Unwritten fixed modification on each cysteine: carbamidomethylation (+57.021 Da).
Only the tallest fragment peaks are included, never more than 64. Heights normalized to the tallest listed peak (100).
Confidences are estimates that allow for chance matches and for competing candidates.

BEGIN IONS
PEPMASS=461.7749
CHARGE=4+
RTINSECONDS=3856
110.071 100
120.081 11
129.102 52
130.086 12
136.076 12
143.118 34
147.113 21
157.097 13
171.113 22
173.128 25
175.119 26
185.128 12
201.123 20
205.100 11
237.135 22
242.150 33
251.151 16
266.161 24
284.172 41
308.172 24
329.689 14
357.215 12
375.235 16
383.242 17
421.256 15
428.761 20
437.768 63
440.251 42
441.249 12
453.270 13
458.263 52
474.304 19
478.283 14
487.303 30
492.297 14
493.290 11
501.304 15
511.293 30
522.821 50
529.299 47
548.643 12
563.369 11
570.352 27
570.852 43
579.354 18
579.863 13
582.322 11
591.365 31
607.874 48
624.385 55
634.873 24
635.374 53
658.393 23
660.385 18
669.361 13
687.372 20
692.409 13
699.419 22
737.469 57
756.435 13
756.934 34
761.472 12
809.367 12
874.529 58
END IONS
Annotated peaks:
* 147.113 = y(1)
* 284.172 = y(2)
* 383.242 = y(3)
* 624.385 = y(5)
* 737.469 = y(6)
* 874.529 = y(7)
* 437.768 = y(7)++
* 487.303 = y(8)++
* 522.821 = y(9)++
* 607.874 = y(11)++
* 658.393 = y(12)++
* 357.215 = b(3)
* 458.263 = b(4)
* 529.299 = b(5)
* 687.372 = b(7)
* 129.102 = y(1)-H2O
* 130.086 = y(1)-NH3
* 266.161 = y(2)-H2O
* 493.290 = y(4)-H2O
* 570.852 = y(10)-NH3++
* 440.251 = b(4)-H2O
* 669.361 = b(7)-H2O
* 501.304 = a(5)
* 143.118 = internal GL-CO
* 171.113 = internal GL
* 185.128 = internal LA
* 237.135 = internal VH
* 242.150 = internal LQ
* 251.151 = internal HL
* 308.172 = internal AVH
* 421.256 = internal LAVH
* 492.297 = internal HLLQ
* 110.071 = immonium H
Candidate peptides:
1. KLDTATGLAVHLLQVHK (prob. 99%)
Modifications: none; Molecular formula: C83H142N24O23; Bond coverage: 13 of 16; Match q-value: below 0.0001; From protein: Zinc finger, c2h2 type domain-containing protein (TGME49_286710, S8F8C7); Residues: 45-61; Taxon: Toxoplasma gondii; Precursor neutral mass: 1843.070 Da; Stretches of unproven order: K1-D3, L13-Q14

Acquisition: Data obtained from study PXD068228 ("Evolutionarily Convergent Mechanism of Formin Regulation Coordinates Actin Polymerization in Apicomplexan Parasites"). The origin of the sample is Toxoplasma gondii ME49. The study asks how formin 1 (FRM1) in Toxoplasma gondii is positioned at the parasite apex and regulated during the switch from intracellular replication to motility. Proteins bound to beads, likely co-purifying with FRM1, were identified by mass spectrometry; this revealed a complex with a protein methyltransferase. Sample conditions: strain: ME49; extract: in-gel tryptic digest. Proteins were proteolysed with trypsin. Spectra were acquired on Orbitrap Eclipse.